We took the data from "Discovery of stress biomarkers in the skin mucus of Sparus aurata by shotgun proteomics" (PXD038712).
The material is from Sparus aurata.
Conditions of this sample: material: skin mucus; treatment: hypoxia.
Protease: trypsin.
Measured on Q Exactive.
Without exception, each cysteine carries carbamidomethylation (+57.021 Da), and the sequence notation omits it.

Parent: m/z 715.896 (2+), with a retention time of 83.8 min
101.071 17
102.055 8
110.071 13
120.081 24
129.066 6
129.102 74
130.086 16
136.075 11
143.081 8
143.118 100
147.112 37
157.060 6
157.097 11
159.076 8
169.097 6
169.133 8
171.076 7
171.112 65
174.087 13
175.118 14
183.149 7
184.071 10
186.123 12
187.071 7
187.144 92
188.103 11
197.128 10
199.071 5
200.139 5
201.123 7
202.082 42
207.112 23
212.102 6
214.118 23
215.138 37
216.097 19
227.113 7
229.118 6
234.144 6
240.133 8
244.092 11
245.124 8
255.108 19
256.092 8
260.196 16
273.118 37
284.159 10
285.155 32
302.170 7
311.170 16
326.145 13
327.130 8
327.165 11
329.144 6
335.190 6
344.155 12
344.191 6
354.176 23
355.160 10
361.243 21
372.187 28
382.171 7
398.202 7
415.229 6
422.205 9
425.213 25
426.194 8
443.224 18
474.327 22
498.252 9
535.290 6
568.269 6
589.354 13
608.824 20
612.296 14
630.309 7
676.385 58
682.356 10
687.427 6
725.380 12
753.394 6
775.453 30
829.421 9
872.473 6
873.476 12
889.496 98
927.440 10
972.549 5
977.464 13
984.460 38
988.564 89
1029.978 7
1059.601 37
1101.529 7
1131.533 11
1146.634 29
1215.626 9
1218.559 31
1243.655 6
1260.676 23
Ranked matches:
1. AVNSAVNVSDLTLK | 0.99
Chemical formula: C61H107N17O22; Share of listed intensity explained: 66%; Cleavages seen: 12 of 13; Protein: Plakophilin 1 (PKP1, A0A671YI06); Organism: Sparus aurata; Precursor neutral mass: 1429.777 Da
What each peak is:
- y1-H2O, 129.102
- y1-NH3, 130.086
- a2, 143.118
- y1, 147.112
- internal SA, 159.076
- b2, 171.112
- internal NS-CO, 174.087
- internal NS-H2O, 184.071
- internal VN-CO, 186.123
- internal LT-CO, 187.144
- internal LT-H2O, 197.128
- internal DL-CO, 201.123
- internal NS, 202.082
- internal VN, 214.118
- internal LT, 215.138
- internal DL, 229.118
- internal NSA-H2O, 255.108
- y2, 260.196
- internal NSA, 273.118
- b3, 285.155
- a4, 344.191
- b4-H2O, 354.176
- b4-NH3, 355.160
- y3, 361.243
- b4, 372.187
- a5, 415.229
- b5-H2O, 425.213
- b5-NH3, 426.194
- b5, 443.224
- y4, 474.327
- y5, 589.354
- y6, 676.385
- y7, 775.453
- y8-NH3, 872.473
- y8, 889.496
- y9, 988.564
- y10, 1059.601
- y11, 1146.634
- y12-NH3, 1243.655
- y12, 1260.676